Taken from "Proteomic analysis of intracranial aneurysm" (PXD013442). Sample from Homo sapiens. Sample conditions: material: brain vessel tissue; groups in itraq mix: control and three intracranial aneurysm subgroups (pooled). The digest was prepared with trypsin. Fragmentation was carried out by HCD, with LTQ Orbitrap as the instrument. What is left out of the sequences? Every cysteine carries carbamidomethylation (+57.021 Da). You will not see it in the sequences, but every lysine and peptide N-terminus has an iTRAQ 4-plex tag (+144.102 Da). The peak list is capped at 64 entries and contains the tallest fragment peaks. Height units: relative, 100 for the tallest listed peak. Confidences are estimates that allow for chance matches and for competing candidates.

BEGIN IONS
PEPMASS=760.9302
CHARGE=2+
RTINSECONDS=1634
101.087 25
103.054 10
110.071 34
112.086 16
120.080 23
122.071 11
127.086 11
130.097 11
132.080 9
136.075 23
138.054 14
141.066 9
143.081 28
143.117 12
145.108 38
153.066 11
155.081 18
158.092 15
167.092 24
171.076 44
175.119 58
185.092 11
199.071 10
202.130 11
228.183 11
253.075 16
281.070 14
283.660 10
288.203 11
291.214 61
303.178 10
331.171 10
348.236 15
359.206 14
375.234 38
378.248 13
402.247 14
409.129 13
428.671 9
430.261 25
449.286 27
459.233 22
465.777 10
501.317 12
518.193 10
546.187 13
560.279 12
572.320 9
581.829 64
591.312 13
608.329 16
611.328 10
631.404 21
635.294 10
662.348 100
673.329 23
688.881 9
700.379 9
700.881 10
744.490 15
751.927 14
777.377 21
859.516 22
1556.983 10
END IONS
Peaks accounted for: 175.119 is y1, 288.203 is y2, 375.234 is y3, 591.312 is y5, 662.348 is y6, 777.377 is y7, 581.829 is y9²⁺, 359.206 is b2, 631.404 is b3, 744.490 is b4, 859.516 is b5, 430.261 is b5²⁺, 465.777 is b6²⁺, 158.092 is y1-NH3, 608.329 is b9-H2O²⁺, 751.927 is p-H2O²⁺, 501.317 is DKL internal, 112.086 is immonium R-NH3, 145.108 is whole tag
Top hit: VDKLDASESLR
Confidence in the match: 0.99
Competing matches: -
Modified residues: only the fixed ones | Formula: C59[13C]6H113N17[15N]2O22 | Calculated monoisotopic mass: 1519.8450 Da | Error: +0.6 ppm | Explained intensity: 42% | Bonds covered: 8 of 10 | Source protein: Clathrin heavy chain 1 (CLTC, Q00610) | Species: Homo sapiens | Measured neutral mass: 1519.846 Da | Stretches of unproven order: V1-D2, S7-E8